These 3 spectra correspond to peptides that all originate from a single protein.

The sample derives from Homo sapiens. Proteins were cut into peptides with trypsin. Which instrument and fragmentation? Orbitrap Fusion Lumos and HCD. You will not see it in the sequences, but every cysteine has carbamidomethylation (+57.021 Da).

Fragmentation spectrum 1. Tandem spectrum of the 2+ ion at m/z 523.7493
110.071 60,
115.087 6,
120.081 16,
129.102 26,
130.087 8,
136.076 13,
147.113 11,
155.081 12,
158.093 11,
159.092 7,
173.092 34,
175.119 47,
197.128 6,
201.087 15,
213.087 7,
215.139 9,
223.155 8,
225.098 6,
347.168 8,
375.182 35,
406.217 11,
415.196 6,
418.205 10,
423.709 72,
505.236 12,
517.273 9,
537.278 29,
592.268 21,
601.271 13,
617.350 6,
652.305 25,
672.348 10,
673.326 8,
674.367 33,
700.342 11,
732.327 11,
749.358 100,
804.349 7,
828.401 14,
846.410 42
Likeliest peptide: AEPPDQSFR
Chance of being right: 99%
Annotated peaks: y6 749.36; y7++ 423.71; y1 175.12; y7 846.41; y6++ 375.18; a2 173.09; y4 537.28; y5 652.31; immonium F 120.08; b2 201.09; y7-H2O 828.40; y1-NH3 158.09; y6-NH3 732.33; internal PD 213.09; y7-NH3++ 415.20

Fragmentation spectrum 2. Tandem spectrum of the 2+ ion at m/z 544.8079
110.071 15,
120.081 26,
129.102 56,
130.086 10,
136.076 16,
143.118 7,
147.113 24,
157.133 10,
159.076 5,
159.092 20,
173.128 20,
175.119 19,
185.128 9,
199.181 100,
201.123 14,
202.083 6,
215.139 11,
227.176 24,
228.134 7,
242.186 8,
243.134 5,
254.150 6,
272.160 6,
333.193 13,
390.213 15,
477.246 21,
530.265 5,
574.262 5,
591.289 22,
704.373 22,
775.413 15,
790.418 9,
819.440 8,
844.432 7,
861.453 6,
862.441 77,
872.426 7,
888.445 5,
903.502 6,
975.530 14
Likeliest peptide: LLSALNSGWK
Chance of being right: 99%
Annotated peaks: a2 199.18; y8 862.44; y1-H2O 129.10; y1 147.11; b2 227.18; y5 591.29; y6 704.37; y4 477.25; internal LS-CO 173.13; immonium W 159.09; y3 390.21; y7 775.41; internal LS 201.12; y9 975.53; y2 333.19; y1-NH3 130.09; internal AL-CO 157.13; internal AL 185.13; y8-H2O 844.43; internal LN 228.13; internal LSA-H2O 254.15; internal NS 202.08; internal LSA 272.16; internal SA 159.08; y5-NH3 574.26

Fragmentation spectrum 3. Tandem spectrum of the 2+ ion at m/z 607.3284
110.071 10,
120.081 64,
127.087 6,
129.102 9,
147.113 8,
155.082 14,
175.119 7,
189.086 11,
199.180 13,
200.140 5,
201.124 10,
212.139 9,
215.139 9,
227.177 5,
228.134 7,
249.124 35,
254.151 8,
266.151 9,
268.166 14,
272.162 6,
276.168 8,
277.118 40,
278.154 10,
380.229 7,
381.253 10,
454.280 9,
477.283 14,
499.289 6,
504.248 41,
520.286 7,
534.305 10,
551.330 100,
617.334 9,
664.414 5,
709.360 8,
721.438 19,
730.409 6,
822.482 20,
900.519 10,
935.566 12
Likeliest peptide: SEPGLLIPEMK
Chance of being right: 99%
Annotated peaks: y4 504.25; a2 189.09; y2 278.15; y8 900.52; y5 617.33; y1-H2O 129.10; y1 147.11; y6 730.41; y9++ 499.29

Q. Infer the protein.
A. Pleckstrin homology domain-containing family M member 2 (PLEKHM2, Q8IWE5).

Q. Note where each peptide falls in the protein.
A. SEPGLLIPEMK (389-399), AEPPDQSFR (430-438), LLSALNSGWK (961-970).

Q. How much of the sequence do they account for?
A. In residues: 30 of 1019, or 3%.